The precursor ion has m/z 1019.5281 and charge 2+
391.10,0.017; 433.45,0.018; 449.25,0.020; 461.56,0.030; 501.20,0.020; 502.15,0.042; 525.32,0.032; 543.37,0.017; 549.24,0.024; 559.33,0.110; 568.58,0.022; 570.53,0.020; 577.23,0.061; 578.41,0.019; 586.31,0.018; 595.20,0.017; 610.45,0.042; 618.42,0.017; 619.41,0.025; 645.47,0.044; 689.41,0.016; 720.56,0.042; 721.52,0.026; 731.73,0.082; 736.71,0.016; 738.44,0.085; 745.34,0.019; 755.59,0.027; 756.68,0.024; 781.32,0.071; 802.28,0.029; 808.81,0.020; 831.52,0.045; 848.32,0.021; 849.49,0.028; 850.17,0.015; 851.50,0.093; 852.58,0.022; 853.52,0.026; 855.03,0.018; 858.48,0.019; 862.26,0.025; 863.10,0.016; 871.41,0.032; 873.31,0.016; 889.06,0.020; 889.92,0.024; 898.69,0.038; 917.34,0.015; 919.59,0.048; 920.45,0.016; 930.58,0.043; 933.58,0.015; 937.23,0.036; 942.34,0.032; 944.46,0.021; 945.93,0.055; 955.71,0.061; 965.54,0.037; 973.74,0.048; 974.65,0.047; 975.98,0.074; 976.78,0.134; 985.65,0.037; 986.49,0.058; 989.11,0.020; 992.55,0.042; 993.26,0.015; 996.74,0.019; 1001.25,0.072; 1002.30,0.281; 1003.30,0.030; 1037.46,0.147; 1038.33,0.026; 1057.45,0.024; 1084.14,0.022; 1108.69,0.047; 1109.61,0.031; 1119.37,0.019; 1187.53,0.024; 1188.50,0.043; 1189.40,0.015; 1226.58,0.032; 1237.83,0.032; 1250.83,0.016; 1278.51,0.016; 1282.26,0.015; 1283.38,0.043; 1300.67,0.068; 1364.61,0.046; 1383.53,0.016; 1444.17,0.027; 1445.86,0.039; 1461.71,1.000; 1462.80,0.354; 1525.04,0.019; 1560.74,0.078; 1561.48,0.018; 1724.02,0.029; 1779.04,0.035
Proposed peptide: GSVAYVPQQAWIQNDSLR(+6)
Probability correct: 99%
Modifications: a heavy SILAC label on R18
Share of listed intensity explained: 45%
Bonds covered: 7 of 17
Neutral mass: 2037.042 Da
Matched peaks: a_6 at 549.24 | b_6-H2O at 559.33 | b_6 at 577.23 | b_6 iso1 at 578.41 | y_12++ at 731.73 | y_6 at 738.44 | b_8 at 802.28 | y_7 at 851.50 | y_7 iso1 at 852.58 | y_8 at 1037.46 | y_8 iso1 at 1038.33 | b_11 at 1187.53 | b_12 at 1300.67 | y_11 at 1364.61 | y_12 at 1461.71 | y_12 iso1 at 1462.80 | y_13 at 1560.74

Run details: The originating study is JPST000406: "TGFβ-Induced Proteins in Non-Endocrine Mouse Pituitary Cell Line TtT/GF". The sample analysed here came from Mus musculus. Experimental condition: strain: TtT/GF; material: cultured cells; silac mix: vehicle (light) and TGFβ (heavy); fraction: fraction 13. Protease: trypsin. Recorded on LTQ Orbitrap. Fragments were measured at unit resolution, so match them within 0.5 m/z.